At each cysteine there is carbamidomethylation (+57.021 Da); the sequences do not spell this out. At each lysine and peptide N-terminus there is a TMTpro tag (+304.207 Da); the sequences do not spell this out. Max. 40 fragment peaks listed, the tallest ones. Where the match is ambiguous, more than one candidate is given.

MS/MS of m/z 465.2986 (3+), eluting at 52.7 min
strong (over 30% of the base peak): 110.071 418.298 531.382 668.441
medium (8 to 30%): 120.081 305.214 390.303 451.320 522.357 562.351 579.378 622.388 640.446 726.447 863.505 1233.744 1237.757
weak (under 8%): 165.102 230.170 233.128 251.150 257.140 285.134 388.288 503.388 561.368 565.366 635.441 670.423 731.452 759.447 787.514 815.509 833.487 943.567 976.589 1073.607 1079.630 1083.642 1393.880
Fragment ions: 451.320 y1, 726.447 y4, 863.505 y5, 976.589 y6, 418.298 b1, 531.382 b2, 668.441 b3, 943.567 b6, 390.303 a1, 503.388 a2, 640.446 a3, 1393.880 precursor, 251.150 internal LH, 110.071 immonium H, 120.081 immonium F, 305.214 whole tag
Leading candidate: LLHAGFK
Match confidence: 45%
Also possible: ILHAGFK, probability 45%
The sequence fits with Ile and with Leu.
Observed mass: 1392.874 Da

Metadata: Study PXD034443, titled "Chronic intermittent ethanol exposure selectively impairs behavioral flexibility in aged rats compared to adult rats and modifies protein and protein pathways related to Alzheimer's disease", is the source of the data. Origin (species): Rattus norvegicus. Sample details: material: hippocampus; time: young adult (8 weeks old at start); tmt mix: ethanol gavage and water gavage rats; fraction: 23. The proteins had been digested by trypsin. The measurements were made on Q Exactive HF.